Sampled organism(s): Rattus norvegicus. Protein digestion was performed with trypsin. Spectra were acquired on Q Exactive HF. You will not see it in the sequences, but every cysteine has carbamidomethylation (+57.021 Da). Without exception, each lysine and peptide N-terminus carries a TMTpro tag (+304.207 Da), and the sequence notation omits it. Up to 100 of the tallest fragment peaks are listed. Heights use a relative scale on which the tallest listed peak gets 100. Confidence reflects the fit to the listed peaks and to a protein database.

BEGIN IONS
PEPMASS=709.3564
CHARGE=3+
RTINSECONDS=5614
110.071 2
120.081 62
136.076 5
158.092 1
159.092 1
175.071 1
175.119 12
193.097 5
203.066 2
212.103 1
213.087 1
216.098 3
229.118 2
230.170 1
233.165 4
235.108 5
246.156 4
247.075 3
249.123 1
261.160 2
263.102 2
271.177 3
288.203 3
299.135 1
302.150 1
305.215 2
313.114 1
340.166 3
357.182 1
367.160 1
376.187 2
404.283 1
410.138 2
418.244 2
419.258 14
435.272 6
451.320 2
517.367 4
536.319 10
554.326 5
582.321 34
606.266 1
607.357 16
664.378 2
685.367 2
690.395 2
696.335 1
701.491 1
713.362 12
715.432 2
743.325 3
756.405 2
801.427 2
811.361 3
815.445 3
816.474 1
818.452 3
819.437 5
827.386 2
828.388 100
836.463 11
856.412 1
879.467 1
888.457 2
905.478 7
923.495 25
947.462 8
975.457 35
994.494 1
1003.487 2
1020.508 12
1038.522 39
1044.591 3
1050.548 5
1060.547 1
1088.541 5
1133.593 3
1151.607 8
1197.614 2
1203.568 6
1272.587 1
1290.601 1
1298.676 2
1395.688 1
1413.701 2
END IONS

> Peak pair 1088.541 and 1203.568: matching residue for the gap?
The spacing of 115.027 matches aspartate (D), whose residue mass is 115.027.

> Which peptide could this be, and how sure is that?
NYMDFLDSQTATFIR
Chance of being right: 99%
Close rivals: none close

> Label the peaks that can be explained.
{"120.081": "imm(F)", "136.076": "imm(Y)", "158.092": "y1-NH3", "175.071": "internal DS-CO", "175.119": "y1", "203.066": "internal DS", "216.098": "internal SQ", "229.118": "internal LD", "233.165": "internal FL-CO", "235.108": "internal DF-CO", "247.075": "internal MD", "249.123": "internal TF", "261.160": "internal FL", "263.102": "internal DF", "271.177": "y2-NH3", "288.203": "y2", "305.215": "intact tag", "376.187": "internal DFL", "410.138": "internal YMD", "418.244": "y3-NH3", "419.258": "b1", "435.272": "y3", "536.319": "y4", "554.326": "a2", "582.321": "b2", "607.357": "y5", "685.367": "a3", "690.395": "y6-H2O", "696.335": "b3-NH3", "713.362": "b3", "811.361": "b4-NH3", "818.452": "y7-H2O", "819.437": "y7-NH3", "828.388": "b4", "836.463": "y7", "905.478": "y8-H2O", "923.495": "y8", "947.462": "a5", "975.457": "b5", "1020.508": "y9-H2O", "1038.522": "y9", "1060.547": "a6", "1088.541": "b6", "1133.593": "y10-H2O", "1151.607": "y10", "1203.568": "b7", "1272.587": "b8-H2O", "1290.601": "b8", "1298.676": "y11", "1395.688": "y12-H2O", "1413.701": "y12"}

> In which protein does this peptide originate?
Elongator complex protein 1 (Elp1, Q8VHU4), residues 1118 to 1132.

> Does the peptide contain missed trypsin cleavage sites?
No site was missed.

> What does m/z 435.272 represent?
m/z 435.272 is labelled y3, which refers to the last 3 residues (FIR), charge 1+.